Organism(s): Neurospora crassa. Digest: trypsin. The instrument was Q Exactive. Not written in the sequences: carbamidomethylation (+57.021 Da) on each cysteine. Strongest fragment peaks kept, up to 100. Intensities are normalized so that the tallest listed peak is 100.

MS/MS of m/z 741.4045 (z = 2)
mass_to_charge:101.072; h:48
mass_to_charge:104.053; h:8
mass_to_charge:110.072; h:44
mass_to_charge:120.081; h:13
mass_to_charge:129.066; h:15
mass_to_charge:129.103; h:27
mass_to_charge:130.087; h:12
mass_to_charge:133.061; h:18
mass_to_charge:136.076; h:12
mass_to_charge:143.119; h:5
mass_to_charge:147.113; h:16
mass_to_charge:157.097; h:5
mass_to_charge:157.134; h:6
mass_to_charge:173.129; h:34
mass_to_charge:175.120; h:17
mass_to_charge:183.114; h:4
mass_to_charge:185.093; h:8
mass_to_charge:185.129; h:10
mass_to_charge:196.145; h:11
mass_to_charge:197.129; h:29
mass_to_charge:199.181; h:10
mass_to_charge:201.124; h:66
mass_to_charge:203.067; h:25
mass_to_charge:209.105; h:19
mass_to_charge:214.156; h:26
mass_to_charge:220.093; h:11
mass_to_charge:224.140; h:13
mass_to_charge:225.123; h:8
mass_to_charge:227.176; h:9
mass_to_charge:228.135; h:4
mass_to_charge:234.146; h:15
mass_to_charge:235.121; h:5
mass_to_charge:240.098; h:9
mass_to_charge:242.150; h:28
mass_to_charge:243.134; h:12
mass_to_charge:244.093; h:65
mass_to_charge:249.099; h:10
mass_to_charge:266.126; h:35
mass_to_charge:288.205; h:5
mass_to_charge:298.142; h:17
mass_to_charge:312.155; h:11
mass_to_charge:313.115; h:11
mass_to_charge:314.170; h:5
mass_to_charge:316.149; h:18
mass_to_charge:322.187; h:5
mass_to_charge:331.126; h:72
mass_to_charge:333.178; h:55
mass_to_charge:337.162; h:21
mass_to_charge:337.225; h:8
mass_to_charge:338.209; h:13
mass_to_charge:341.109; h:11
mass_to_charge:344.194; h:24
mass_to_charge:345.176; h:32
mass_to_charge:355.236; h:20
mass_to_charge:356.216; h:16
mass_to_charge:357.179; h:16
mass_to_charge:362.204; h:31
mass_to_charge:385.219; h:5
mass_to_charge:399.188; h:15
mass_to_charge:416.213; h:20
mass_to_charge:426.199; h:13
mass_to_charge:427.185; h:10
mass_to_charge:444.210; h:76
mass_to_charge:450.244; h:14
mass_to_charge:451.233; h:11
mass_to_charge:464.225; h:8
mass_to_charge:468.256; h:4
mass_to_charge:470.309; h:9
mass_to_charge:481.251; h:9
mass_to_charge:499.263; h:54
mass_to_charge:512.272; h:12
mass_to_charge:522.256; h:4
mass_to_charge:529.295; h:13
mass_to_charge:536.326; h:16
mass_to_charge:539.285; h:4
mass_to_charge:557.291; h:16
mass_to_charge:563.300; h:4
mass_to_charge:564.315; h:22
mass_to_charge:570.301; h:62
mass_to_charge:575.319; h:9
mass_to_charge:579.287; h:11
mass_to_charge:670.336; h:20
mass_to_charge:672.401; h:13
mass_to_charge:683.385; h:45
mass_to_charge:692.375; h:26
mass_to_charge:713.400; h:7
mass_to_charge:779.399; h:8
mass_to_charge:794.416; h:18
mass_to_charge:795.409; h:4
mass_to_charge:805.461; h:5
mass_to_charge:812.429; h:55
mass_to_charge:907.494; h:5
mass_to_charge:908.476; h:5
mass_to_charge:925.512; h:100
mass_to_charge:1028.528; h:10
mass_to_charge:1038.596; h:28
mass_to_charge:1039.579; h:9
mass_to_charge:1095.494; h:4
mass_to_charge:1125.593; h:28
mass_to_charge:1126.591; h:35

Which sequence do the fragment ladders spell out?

The precursor ion (m/z 741.4045, charge 2+) has a neutral mass of 1480.794 Da.

y ions read from the C-terminal end; the starting point is water plus a proton (19.018):
y1 147.113: +128.095 = K
y2 234.146: +87.033 = S
y3 362.204: +128.058 = Q
y4 499.263: +137.059 = H
y5 570.301: +71.038 = A
y6 683.385: +113.084 = L/I
y7 812.429: +129.044 = E
y8 925.512: +113.083 = L/I
y9 1038.596: +113.084 = L/I
Difference between MH+ and the last y ion: 443.21 = an open gap

b ions, from the N-terminus, starting at a proton (1.007):
b2 201.124: +200.117 = perhaps L/I + S, or T + V (order unknown)
b3 316.149: +115.025 = D
b4 444.210: +128.061 = Q
b5 557.291: +113.081 = L/I

Partial sequence: {200.117}DQLLELAHQSK. Mass does not tell L from I, so L stands for either.

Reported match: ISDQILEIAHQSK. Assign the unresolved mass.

- IS: calculated 200.116, observed 200.117
Total: 1480.789 Da calculated, 1480.794 Da from the precursor.

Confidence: very strong, 99%
Assigned peaks:
m/z 925.51: y8
m/z 444.21: b4
m/z 331.13: int. SDQ
m/z 201.12: b2
m/z 244.09: int. DQ
m/z 570.30: y5
m/z 812.43: y7
m/z 499.26: y4
m/z 101.07: imm. Q
m/z 683.39: y6
m/z 110.07: imm. H
m/z 266.13: int. HQ
m/z 173.13: a2
m/z 345.18: y3-NH3
m/z 362.20: y3
m/z 1038.60: y9
m/z 242.15: int. QI
m/z 129.10: y1-H2O
m/z 214.16: int. QI-CO
m/z 203.07: int. SD
m/z 344.19: y3-H2O
m/z 337.16: int. AHQ
m/z 416.21: a4
m/z 355.24: int. QIL
m/z 209.11: int. AH
m/z 794.42: y7-H2O
m/z 316.15: b3
m/z 298.14: b3-H2O
m/z 356.22: int. ILE
m/z 147.11: y1
m/z 357.18: int. DQI
m/z 557.29: b5
m/z 234.15: y2
m/z 450.24: int. IAHQ
m/z 426.20: b4-H2O
m/z 529.30: a5
m/z 338.21: int. ILE-H2O
m/z 130.09: y1-NH3
m/z 243.13: int. LE
m/z 451.23: int. EIAH
m/z 313.12: int. SDQ-H2O
m/z 199.18: int. IL-CO
m/z 185.13: int. IA
m/z 427.19: b4-NH3
m/z 575.32: y10-NH3^2+
m/z 481.25: y4-H2O
m/z 227.18: int. IL
m/z 225.12: int. LE-H2O
m/z 157.13: int. IA-CO
m/z 314.17: int. EIA
m/z 322.19: int. IAH
m/z 907.49: y8-H2O
m/z 183.11: b2-H2O
m/z 539.29: b5-H2O
m/z 795.41: y7-NH3